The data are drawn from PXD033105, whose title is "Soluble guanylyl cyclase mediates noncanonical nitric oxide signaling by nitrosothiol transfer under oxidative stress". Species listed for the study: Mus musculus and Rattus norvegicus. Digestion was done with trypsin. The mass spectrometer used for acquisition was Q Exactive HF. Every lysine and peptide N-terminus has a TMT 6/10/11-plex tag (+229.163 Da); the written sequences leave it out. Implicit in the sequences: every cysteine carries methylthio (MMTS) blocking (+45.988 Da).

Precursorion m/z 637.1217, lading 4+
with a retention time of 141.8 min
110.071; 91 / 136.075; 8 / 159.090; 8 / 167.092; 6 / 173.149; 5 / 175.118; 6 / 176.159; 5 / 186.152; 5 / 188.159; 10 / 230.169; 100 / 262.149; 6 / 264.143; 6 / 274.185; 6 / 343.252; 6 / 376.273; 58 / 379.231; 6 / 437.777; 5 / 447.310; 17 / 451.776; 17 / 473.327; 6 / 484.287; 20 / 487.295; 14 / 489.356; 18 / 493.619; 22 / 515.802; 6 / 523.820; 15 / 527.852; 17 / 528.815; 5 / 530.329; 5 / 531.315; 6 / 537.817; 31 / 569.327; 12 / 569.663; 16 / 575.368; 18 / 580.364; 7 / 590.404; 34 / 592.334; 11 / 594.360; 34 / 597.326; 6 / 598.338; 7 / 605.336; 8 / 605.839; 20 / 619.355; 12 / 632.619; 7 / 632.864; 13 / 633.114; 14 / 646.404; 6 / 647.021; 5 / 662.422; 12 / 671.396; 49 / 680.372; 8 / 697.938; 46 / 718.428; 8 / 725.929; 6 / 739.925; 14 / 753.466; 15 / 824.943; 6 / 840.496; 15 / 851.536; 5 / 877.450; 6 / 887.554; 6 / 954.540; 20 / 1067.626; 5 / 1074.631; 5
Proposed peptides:
1) WKEATIPGHLNSYTIK (prob. 0.99)
Monoisotopic mass: 2544.4673 Da
Mass error: -3.8 ppm
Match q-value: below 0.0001
Peak labels: 376.273 -> y1 +K | 489.356 -> y2 +I | 590.404 -> y3 +T | 753.466 -> y4 +Y | 840.496 -> y5 +S | 954.540 -> y6 +N | 1067.626 -> y7 +L | 451.776 -> b3++ +WKE | 487.295 -> b4++ +A | 1074.631 -> b5 +T | 537.817 -> b5++ | 594.360 -> b6++ +I | 671.396 -> b8++ +PG | 739.925 -> b9++ +H | 493.619 -> b9+++ | 531.315 -> b10+++ +L | 569.327 -> b11+++ +N | 598.338 -> b12+++ +S | 528.815 -> b5-H2O++ | 632.619 -> prec-H2O++++ | 632.864 -> prec-NH3++++ | 110.071 -> Imm-H | 136.075 -> Imm-Y | 159.090 -> Imm-W | 230.169 -> whole tag | 569.663 -> b11+++ iso1 | 633.114 -> prec-NH3++++ iso1